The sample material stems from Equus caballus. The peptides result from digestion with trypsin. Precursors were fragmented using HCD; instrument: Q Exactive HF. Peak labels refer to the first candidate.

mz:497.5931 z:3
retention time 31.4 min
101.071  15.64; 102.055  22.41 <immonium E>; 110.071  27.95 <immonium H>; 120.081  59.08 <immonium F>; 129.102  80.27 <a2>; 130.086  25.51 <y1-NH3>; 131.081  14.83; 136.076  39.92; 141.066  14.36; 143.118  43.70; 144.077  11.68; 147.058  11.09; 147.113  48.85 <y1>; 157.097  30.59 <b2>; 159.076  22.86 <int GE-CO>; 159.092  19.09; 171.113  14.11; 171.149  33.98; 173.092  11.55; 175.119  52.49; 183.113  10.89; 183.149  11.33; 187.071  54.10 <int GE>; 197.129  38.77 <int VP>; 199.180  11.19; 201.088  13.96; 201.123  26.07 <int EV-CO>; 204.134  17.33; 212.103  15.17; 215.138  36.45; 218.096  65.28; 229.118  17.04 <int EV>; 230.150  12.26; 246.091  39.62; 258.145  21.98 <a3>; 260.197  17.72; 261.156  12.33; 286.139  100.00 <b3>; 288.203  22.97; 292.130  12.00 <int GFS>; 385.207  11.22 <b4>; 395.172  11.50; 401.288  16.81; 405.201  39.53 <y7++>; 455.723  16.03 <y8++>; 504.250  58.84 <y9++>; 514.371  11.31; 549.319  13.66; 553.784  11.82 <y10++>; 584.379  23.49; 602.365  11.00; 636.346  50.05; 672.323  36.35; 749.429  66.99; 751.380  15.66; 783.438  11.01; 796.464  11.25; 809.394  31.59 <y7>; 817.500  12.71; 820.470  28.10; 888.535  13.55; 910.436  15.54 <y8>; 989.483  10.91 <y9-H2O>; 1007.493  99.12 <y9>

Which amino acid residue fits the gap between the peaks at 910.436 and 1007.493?
gap=97.057; residue=proline (P); residue mass=97.053

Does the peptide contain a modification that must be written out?
Nope.

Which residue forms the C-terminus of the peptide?
Lysine, written K.

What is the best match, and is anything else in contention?
- VGEVVPTHGFSSFK: secure, 99%